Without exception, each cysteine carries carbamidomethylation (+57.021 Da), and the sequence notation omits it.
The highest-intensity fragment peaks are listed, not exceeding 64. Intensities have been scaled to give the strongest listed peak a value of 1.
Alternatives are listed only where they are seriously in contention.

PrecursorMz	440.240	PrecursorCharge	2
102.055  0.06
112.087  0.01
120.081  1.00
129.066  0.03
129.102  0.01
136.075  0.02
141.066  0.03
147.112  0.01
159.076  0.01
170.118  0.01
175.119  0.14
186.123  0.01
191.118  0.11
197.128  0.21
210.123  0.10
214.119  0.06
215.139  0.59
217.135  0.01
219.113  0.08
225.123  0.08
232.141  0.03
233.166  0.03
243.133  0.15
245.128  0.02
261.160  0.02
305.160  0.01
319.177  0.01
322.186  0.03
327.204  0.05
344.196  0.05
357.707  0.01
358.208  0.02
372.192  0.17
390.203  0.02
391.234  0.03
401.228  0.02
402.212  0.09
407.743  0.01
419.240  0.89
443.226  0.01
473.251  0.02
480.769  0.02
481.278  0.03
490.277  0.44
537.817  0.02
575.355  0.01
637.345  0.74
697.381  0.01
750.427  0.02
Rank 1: ELFAPFR
Chance of being right: 99%
Modified residues: none
Elemental formula: C43H62N10O10
Calculated monoisotopic mass: 878.4650 Da
Share of listed intensity explained: 86%
Annotated peaks: y1 +R (175.119), y2 +F (322.186), y3 +P (419.240), y4 +A (490.277), y5 +F (637.345), y5^2 (319.177), y6 +L (750.427), b2 +EL (243.133), b3 +F (390.203), y2-NH3 (305.160), y3-H2O (401.228), y3-NH3 (402.212), y4-NH3 (473.251), b2-H2O (225.123), b3-H2O (372.192), b4-H2O (443.226), a1 (102.055), a2 (215.139), int. FA-CO (191.118), int. PF-CO (217.135), int. FA (219.113), int. LF-CO (233.166), int. PF (245.128), int. LF (261.160), R-NH3 immonium (112.087), F immonium (120.081)

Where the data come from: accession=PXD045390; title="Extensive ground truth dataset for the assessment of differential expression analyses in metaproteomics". The digestion used trypsin. Spectra were acquired by HCD fragmentation; the instrument was Orbitrap Exploris 480.